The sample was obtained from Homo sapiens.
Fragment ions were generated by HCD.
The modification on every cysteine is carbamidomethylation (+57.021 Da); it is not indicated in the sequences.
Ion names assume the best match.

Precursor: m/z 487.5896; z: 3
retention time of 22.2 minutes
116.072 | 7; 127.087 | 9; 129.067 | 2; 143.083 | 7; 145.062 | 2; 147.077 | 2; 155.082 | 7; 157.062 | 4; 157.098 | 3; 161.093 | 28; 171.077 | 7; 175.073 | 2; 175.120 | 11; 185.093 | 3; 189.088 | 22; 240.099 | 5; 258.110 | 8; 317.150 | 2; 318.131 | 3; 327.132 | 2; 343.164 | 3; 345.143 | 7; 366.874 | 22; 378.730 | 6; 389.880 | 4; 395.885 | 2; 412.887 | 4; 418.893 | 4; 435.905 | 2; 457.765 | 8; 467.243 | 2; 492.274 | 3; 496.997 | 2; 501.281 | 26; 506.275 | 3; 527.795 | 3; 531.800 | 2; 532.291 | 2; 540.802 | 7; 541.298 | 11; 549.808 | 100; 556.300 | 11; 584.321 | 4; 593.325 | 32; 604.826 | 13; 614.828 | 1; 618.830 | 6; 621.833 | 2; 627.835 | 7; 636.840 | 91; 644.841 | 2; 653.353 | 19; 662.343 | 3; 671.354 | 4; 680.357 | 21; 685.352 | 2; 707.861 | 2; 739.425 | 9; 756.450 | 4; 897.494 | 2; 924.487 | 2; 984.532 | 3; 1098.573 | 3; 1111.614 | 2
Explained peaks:
175.120 → y1
756.450 → y6
378.730 → y6++
457.765 → y8++
501.281 → y9++
549.808 → y10++
593.325 → y11++
395.885 → y11+++
636.840 → y12++
680.357 → y13++
189.088 → b2
739.425 → y6-NH3
897.494 → y8-NH3
984.532 → y9-NH3
492.274 → y9-H2O++
540.802 → y10-H2O++
541.298 → y10-NH3++
584.321 → y11-H2O++
627.835 → y12-H2O++
671.354 → y13-H2O++
171.077 → b2-H2O
258.110 → b3-H2O
345.143 → b4-H2O
161.093 → a2
145.062 → internal SG
147.077 → internal SS-CO
157.062 → internal SS-H2O
157.098 → internal SP-CO
175.073 → internal SS
185.093 → internal SP
343.164 → internal PSGT
Interpretation: TSSSPSGTPTNLRR
Probability: 99%
Modified residues: none | Theoretical neutral mass: 1459.7379 Da | Matched intensity: 74% | Backbone bonds with an ion: 8 of 13 | Protein match: Rho GTPase-activating protein 7 (DLC1, Q96QB1) | Taxon: Homo sapiens